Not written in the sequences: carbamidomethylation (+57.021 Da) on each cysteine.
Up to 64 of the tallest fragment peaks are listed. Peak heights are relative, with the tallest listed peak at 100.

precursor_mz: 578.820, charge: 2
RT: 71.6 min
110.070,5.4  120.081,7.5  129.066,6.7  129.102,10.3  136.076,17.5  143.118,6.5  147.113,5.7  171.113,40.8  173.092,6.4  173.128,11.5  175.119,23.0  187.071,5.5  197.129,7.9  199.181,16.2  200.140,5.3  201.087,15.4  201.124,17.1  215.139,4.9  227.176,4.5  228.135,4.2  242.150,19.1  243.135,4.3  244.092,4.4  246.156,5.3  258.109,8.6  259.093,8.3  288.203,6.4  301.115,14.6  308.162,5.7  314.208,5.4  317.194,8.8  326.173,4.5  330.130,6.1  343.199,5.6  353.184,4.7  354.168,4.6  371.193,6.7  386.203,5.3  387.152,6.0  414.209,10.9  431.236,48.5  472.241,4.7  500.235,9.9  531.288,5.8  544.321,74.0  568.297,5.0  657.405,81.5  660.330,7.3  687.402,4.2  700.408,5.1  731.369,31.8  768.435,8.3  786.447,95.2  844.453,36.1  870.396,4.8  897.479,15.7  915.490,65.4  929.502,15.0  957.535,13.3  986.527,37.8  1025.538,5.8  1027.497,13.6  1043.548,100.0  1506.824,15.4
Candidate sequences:
  LGAEELINAAR (0.99)
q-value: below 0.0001
Source protein: Armadillo repeat-containing protein 6 (g.28101, A0A1B6GV47)
Measured neutral mass: 1155.625 Da
Identified fragments:
y10 1043.548
y7 786.447
y6 657.405
y5 544.321
y8 915.490
y4 431.236
b2 171.113
y9 986.527
y1 175.119
b3 242.150
int. LI-CO 199.181
y8-H2O 897.479
int. AE 201.087
y4-NH3 414.209
b5 500.235
y3 317.194
int. GAE 258.109
int. EE 259.093
y7-H2O 768.435
b4 371.193
int. GA 129.066
a2 143.118
int. AE-CO 173.092
int. AEE 330.130
int. GAEE 387.152
y10-H2O 1025.538
a4 343.199
int. IN-CO 200.140
y2 246.156
int. EL-CO 215.139
b4-H2O 353.184
a5 472.241
int. LI 227.176
int. EL 243.135
int. IN 228.135
Likely also present: SLILAENELR (2+), giving b2 201.124, y2 288.203, b3 314.208, y4 531.288, y5 660.330, y6 731.369, y7 844.453, y8 957.535

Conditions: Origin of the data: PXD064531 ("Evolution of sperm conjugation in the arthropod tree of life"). Experimental condition: organism: Cuerna striata; material: spermatostyles (pooled from several males); extract: SDS-PAGE gel slice, in-gel tryptic digest; fraction: gel slice 2. Peptides were generated by digestion with trypsin. Analysis was carried out on Orbitrap Fusion Lumos.